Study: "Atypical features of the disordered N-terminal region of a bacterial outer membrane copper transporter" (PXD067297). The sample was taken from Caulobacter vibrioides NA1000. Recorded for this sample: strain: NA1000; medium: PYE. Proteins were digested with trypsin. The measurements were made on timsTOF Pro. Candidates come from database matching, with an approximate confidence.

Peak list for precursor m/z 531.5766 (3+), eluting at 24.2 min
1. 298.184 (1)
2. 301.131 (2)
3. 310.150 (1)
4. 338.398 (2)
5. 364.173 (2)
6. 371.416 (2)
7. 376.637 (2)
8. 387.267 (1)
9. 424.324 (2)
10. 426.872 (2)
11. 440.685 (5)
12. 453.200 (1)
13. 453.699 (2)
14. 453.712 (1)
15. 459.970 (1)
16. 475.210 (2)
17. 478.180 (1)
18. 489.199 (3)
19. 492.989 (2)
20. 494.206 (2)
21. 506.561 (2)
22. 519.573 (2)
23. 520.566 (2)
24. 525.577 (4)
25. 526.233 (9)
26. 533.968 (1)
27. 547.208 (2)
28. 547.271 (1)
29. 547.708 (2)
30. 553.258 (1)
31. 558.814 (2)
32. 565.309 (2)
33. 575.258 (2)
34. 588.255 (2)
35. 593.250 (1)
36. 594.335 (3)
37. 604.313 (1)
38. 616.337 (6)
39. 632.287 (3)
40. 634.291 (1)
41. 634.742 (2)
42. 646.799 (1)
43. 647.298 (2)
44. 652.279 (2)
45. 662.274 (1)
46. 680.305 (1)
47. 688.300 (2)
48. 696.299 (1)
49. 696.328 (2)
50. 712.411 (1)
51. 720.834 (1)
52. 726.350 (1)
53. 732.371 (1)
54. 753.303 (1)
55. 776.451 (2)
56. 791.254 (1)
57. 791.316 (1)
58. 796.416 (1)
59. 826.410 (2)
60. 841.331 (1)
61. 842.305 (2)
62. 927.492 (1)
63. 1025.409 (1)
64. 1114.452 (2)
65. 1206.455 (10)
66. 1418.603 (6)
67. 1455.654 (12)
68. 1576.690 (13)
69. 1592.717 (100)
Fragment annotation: none
Top hit: no peptide assigned